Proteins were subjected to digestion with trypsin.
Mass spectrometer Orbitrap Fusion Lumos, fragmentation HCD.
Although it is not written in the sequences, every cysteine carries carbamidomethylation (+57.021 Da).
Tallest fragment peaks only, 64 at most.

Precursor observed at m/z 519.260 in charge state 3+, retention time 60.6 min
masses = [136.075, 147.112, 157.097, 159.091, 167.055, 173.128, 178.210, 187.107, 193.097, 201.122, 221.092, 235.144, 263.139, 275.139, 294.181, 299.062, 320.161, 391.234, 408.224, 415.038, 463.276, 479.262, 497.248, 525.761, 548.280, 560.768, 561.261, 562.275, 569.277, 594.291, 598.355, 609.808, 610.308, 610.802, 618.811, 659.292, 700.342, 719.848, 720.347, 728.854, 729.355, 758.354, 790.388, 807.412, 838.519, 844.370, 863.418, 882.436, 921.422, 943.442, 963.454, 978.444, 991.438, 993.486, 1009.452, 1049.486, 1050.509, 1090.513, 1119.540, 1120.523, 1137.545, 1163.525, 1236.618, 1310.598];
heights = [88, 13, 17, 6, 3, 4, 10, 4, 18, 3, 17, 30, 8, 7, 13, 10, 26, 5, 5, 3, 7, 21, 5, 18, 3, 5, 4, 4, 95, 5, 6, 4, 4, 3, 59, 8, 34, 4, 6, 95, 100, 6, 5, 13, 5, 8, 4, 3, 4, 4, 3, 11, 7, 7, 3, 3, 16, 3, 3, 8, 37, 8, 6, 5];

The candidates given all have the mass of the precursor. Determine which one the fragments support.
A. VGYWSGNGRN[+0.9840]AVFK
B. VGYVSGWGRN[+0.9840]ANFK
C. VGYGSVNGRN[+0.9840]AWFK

Option B, VGYVSGWGRN[+0.9840]ANFK. Per candidate, the matched b and y ions number 10 for A, 18 for B and 10 for C.

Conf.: confident
Fragment annotation: 136.075 is Y immonium; 147.112 is y1+; 157.097 is b2+; 159.091 is W immonium; 187.107 is int. VS; 193.097 is int. GY-CO; 221.092 is int. GY; 235.144 is int. YV-CO; 263.139 is int. YV; 294.181 is y2+; 320.161 is b3+; 408.224 is y3+; 479.262 is y4+; 497.248 is y8++; 525.761 is y9++; 560.768 is y10-NH3++; 569.277 is y10++; 594.291 is y5+; 609.808 is y11-H2O++; 610.308 is y11-H2O++ isotope; 618.811 is y11++; 700.342 is y12++; 719.848 is y13-H2O++; 720.347 is y13-H2O++ isotope; 728.854 is y13++; 729.355 is y13++ isotope; 790.388 is y7-NH3+; 807.412 is y7+; 993.486 is y8+; 1050.509 is y9+; 1119.540 is y10-H2O+; 1120.523 is y10-NH3+; 1137.545 is y10+; 1236.618 is y11+